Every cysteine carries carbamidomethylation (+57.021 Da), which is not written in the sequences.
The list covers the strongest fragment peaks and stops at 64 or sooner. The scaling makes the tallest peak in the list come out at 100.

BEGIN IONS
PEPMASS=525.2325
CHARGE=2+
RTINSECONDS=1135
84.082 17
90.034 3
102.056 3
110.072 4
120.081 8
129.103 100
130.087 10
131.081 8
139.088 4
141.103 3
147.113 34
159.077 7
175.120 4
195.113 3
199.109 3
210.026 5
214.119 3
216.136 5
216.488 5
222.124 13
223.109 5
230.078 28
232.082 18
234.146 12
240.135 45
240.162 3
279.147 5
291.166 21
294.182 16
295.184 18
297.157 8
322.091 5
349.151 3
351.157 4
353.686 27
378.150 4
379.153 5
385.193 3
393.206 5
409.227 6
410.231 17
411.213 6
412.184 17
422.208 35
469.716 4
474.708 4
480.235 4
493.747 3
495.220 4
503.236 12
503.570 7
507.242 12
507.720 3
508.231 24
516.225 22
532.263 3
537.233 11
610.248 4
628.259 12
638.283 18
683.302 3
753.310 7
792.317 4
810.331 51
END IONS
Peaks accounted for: 84.082 is imm(K-NH3) | 129.103 is y1-H2O | 130.087 is y1-NH3 | 147.113 is y1 | 216.136 is y2-H2O | 222.124 is b2-H2O | 223.109 is b2-NH3 | 234.146 is y2 | 240.135 is b2 | 279.147 is b3-H2O | 291.166 is y3 | 297.157 is b3 | 412.184 is b4 | 422.208 is y4 | 469.716 is y9++ | 495.220 is b5-H2O | 516.225 is precursor-H2O++ | 537.233 is y5 | 610.248 is b6-H2O | 628.259 is b6 | 638.283 is y6 | 753.310 is y7 | 792.317 is y8-H2O | 810.331 is y8
Best candidate: [Gln->pyro-Glu]-QKGDTDMGSK
Confidence in the match: 0.99
Calculated mass: 1048.4495 Da | Error: +0.9 ppm | Explained intensity: 61% | Cleavages seen: 9 of 9 | Protein: Manganese stabilising protein (PsbO, D8LG03) | Position in protein: 300-309 | Observed mass: 1048.450 Da | Order taken from the database: none

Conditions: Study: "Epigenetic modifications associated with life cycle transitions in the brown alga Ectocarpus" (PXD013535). Organism: Ectocarpus siliculosus. Experimental condition: strain: Ec32; material: histones from isolated nuclei; extract: acid-extracted histones, SDS-PAGE gel band, protease digest. The proteins underwent trypsin digestion. Run on Q Exactive HF-X, fragmented with HCD.